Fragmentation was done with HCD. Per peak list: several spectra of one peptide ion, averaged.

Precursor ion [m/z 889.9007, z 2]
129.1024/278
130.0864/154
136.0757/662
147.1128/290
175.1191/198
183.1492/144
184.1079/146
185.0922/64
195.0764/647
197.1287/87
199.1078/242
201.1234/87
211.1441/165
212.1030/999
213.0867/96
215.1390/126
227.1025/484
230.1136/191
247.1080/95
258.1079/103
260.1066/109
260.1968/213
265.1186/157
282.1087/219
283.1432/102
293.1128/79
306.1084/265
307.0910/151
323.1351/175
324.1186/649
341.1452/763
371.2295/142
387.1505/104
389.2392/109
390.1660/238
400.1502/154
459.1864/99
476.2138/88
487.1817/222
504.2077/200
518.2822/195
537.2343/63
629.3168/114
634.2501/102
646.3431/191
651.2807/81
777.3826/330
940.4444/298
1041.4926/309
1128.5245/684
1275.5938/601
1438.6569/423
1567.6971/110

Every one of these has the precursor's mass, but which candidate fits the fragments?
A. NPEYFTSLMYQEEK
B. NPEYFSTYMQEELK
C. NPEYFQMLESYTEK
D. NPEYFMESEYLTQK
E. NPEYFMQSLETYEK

Choose B, NPEYFSTYMQEELK.

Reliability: 99%
Interpreted peaks: {"y1+": 147.11, "y2+": 260.20, "y3+": 389.24, "y4+": 518.28, "y5+": 646.34, "y6+": 777.38, "y7+": 940.44, "y8+": 1041.49, "y9+": 1128.52, "y10+": 1275.59, "y11+": 1438.66, "y12+": 1567.70, "b2+": 212.10, "b3+": 341.15, "b4+": 504.21, "b5+": 651.28, "y1-H2O+": 129.10, "y1-NH3+": 130.09, "y3-H2O+": 371.23, "y5-NH3+": 629.32, "b2-NH3+": 195.08, "b3-H2O+": 323.14, "b3-NH3+": 324.12, "b4-NH3+": 487.18, "b5-NH3+": 634.25, "a2+": 184.11, "a4+": 476.21, "int PE-CO": 199.11, "int PE": 227.10, "int QE-CO": 230.11, "int TY-H2O": 247.11, "int QE": 258.11, "int MQ": 260.11, "int TY": 265.12, "int EY": 293.11, "int QEE": 387.15, "int PEY": 390.17, "int PEYF": 537.23, "imm(Y)": 136.08}